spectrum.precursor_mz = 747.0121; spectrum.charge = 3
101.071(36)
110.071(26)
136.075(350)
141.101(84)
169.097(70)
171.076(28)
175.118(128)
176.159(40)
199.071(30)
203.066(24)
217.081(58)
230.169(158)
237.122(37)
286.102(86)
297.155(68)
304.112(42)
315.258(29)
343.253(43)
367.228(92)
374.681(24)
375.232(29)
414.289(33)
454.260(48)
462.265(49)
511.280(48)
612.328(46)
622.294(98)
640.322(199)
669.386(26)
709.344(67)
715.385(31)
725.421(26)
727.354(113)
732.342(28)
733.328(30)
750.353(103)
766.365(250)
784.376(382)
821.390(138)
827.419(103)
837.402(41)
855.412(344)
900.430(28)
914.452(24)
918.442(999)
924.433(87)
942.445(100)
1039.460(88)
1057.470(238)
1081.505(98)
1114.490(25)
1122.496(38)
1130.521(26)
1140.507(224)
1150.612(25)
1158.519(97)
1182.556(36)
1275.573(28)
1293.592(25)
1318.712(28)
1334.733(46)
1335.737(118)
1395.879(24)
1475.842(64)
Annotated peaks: 175.118 [y1 +R] | 375.232 [y3 +SL] | 462.265 [y4 +S] | 622.294 [y5 +C[Carbamidomethyl]] | 750.353 [y6 +Q] | 821.390 [y7 +A] | 918.442 [y8 +P] | 1081.505 [y9 +Y] | 1182.556 [y10 +T] | 367.228 [b1 +[TMT6plex]-H] | 454.260 [b2 +S] | 511.280 [b3 +G] | 640.322 [b4 +E] | 727.354 [b5 +S] | 784.376 [b6 +G] | 855.412 [b7 +A] | 942.445 [b8 +S] | 1057.470 [b9 +D] | 1158.519 [b10 +T] | 732.342 [y6-H2O] | 733.328 [y6-NH3] | 900.430 [y8-H2O] | 709.344 [b5-H2O] | 766.365 [b6-H2O] | 837.402 [b7-H2O] | 924.433 [b8-H2O] | 1039.460 [b9-H2O] | 1140.507 [b10-H2O] | 612.328 [a4] | 827.419 [a7] | 914.452 [a8] | 1130.521 [a10] | 141.101 [internal-PA-CO] | 169.097 [internal-PA] | 199.071 [internal-ES-H2O] | 203.066 [internal-SD] | 217.081 [internal-ES] | 286.102 [internal-SDT-H2O] | 297.155 [internal-PAQ] | 304.112 [internal-SDT] | 101.071 [imm(Q)] | 110.071 [imm(H)] | 136.075 [imm(Y)] | 230.169 [intact tag]
Peptide call: [TMT6plex]-HSGESGASDTYPAQC[Carbamidomethyl]SSLR
Est. probability: 99%
Molecular formula: C88[13C]4H144N27[15N]O35S
Error: -1.3 ppm
Matched intensity: 88%
Bond coverage: 17 of 18
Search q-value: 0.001
Protein: Eukaryotic translation initiation factor 5A (NEMVEDRAFT_v1g176002, A7T0N1)
Organism: Nematostella vectensis
Observed mass: 2238.014 Da
Order taken from the database: S17-L18

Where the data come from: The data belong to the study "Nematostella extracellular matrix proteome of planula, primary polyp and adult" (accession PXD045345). Sampled organism(s): Nematostella vectensis. Recorded for this sample: material: decellularized mesoglea (extracellular matrix). Proteins were subjected to digestion with trypsin. Instrument: Q Exactive.